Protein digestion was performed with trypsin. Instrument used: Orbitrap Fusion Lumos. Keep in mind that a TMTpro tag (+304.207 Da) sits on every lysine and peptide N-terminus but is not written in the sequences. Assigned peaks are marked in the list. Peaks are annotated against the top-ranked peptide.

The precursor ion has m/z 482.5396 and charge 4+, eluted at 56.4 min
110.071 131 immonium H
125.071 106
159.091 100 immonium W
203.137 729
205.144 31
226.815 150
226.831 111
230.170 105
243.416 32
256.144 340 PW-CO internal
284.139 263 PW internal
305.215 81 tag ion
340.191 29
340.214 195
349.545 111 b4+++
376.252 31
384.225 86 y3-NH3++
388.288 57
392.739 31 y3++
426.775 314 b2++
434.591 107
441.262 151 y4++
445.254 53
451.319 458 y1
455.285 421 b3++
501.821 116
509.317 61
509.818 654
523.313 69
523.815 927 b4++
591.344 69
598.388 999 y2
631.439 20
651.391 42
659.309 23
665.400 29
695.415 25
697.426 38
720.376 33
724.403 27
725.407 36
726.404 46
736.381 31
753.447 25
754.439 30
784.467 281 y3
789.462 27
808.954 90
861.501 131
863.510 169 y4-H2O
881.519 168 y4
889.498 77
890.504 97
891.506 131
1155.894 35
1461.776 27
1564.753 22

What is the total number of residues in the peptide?
Peptide length = 8 residues.

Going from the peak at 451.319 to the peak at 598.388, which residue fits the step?
A gap of 147.069 fits phenylalanine (F), residue mass 147.068.

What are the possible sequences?
KDGHPWFK
Conf.: 99%

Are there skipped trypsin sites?
Missed after K1; count 1.

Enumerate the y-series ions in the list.
y1, y2, y3 and y4.

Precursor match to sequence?
With a calculated m/z of 482.5397, the error comes to -0.2 ppm.